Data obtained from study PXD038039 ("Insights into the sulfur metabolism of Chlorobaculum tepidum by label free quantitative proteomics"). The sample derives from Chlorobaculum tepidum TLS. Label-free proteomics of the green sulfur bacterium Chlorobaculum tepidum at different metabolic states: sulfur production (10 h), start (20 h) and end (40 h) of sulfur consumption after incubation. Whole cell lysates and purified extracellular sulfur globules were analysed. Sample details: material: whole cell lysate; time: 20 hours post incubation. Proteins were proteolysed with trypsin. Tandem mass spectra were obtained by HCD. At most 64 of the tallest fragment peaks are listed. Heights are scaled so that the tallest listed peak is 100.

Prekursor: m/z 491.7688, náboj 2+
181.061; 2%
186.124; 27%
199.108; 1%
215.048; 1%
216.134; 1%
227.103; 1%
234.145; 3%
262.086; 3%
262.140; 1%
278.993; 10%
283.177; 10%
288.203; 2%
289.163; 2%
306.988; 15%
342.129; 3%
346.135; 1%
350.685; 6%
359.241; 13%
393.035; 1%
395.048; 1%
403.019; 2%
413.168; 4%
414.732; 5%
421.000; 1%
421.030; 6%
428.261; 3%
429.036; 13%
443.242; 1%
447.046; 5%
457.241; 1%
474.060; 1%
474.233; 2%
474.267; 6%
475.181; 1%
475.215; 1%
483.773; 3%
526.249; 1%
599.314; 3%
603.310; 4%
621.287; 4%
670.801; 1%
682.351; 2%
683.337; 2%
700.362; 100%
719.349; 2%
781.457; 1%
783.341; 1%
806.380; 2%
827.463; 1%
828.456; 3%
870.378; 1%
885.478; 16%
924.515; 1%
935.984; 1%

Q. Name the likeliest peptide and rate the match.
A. {"PGKPEDAIR": "99%"}

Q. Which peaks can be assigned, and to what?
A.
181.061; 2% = unassigned
186.124; 27% = GK internal
199.108; 1% = PE-28 internal
215.048; 1% = unassigned
216.134; 1% = unassigned
227.103; 1% = PE internal
234.145; 3% = unassigned
262.086; 3% = unassigned
262.140; 1% = unassigned
278.993; 10% = unassigned
283.177; 10% = b3
288.203; 2% = y2
289.163; 2% = unassigned
306.988; 15% = unassigned
342.129; 3% = PED internal
346.135; 1% = unassigned
350.685; 6% = y6^2
359.241; 13% = y3
393.035; 1% = unassigned
395.048; 1% = unassigned
403.019; 2% = unassigned
413.168; 4% = PEDA internal
414.732; 5% = y7^2
421.000; 1% = unassigned
421.030; 6% = unassigned
428.261; 3% = unassigned
429.036; 13% = unassigned
443.242; 1% = y8^2
447.046; 5% = unassigned
457.241; 1% = y4-17
474.060; 1% = unassigned
474.233; 2% = unassigned
474.267; 6% = y4
475.181; 1% = unassigned
475.215; 1% = unassigned
483.773; 3% = unassigned
526.249; 1% = PEDAI internal
599.314; 3% = unassigned
603.310; 4% = y5
621.287; 4% = unassigned
670.801; 1% = unassigned
682.351; 2% = y6-18
683.337; 2% = y6-17
700.362; 100% = y6
719.349; 2% = unassigned
781.457; 1% = unassigned
783.341; 1% = unassigned
806.380; 2% = unassigned
827.463; 1% = unassigned
828.456; 3% = y7
870.378; 1% = unassigned
885.478; 16% = y8
924.515; 1% = unassigned
935.984; 1% = unassigned